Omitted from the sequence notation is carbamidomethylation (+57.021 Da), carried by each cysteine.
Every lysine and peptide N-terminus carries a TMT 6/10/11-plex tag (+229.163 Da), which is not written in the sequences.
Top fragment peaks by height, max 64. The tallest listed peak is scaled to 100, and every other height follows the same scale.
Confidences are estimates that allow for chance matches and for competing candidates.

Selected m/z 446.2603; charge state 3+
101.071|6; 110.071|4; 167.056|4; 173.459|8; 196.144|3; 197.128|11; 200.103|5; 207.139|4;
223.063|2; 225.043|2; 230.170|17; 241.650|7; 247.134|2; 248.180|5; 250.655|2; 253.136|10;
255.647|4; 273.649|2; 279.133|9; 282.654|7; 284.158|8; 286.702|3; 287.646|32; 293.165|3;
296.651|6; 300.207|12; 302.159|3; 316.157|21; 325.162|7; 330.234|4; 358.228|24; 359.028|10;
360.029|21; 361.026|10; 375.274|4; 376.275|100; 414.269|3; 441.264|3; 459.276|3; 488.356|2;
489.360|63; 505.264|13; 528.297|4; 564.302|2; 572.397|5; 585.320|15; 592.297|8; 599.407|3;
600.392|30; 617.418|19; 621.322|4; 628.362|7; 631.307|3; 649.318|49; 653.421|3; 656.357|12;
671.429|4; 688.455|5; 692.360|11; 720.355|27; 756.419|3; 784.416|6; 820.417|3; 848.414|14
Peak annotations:
- immonium Q, 101.07
- int(AQ), 200.10
- whole tag, 230.17
- a1, 330.23
- b1, 358.23
- y1, 376.28
- b2-CH4SO, 441.26
- y2, 489.36
- b2, 505.26
- b3-CH4SO, 528.30
- a3, 564.30
- b4-CH4SO, 585.32
- b3, 592.30
- y3-H2O, 599.41
- y3-NH3, 600.39
- y3, 617.42
- a4, 621.32
- b4-H2O, 631.31
- b4, 649.32
- b5-CH4SO, 656.36
- y4-NH3, 671.43
- y4, 688.46
- a5, 692.36
- b5, 720.36
- b6-CH4SO, 784.42
- a6, 820.42
- b6, 848.41
Possible identities:
- QM[+15.9949]SGAQIK (99%)

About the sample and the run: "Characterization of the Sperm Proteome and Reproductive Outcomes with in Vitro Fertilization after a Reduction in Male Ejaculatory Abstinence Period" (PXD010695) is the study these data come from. Sample species: Homo sapiens. The sample was digested using trypsin. Instrument and fragmentation method: Orbitrap Fusion, HCD.